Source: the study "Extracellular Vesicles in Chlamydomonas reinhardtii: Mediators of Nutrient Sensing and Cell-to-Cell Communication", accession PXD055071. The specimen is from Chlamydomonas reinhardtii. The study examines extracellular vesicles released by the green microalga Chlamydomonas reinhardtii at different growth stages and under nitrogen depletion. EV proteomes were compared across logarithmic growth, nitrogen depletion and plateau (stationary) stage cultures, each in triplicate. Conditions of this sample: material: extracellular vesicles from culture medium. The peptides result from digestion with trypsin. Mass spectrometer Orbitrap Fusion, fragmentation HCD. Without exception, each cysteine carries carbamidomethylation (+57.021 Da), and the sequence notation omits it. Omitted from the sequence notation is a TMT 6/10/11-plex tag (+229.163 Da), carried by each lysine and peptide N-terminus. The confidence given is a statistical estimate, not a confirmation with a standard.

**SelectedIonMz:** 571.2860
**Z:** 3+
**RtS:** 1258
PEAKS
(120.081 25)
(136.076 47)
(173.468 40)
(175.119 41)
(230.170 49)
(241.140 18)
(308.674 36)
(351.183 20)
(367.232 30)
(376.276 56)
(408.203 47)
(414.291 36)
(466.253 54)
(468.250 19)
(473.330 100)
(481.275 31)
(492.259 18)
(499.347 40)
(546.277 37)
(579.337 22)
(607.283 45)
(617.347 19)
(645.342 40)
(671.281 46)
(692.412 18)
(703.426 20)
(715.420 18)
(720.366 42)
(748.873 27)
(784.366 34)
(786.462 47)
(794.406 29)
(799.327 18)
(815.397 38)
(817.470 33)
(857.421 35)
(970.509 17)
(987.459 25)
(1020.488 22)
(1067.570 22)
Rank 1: HNYGNLLDM[Oxidation]SFR (confidence 99%)
Mods: oxidation on M9; Formula: C72[13C]4H115N20[15N]O22S; Precursor mass error: +0.6 ppm; Share of listed intensity explained: 39%; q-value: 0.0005; Source protein: Endoglucanase (CHLRE_17g730550v5, A0A2K3CQY0); Residues: 25-36; Organism: Chlamydomonas reinhardtii; Precursor neutral mass: 1710.836 Da; Stretches of unproven order: Y3-G4, D8-F11
Fragment matches: 120.081 = imm F, 136.076 = imm Y, 175.119 = y1, 230.170 = intact tag, 241.140 = b2++, 351.183 = b4++, 367.232 = b1, 408.203 = b5++, 481.275 = b2, 492.259 = y4-CH4SO, 607.283 = y10-H2O++, 671.281 = y5, 720.366 = y6-CH4SO, 784.366 = y6, 815.397 = b5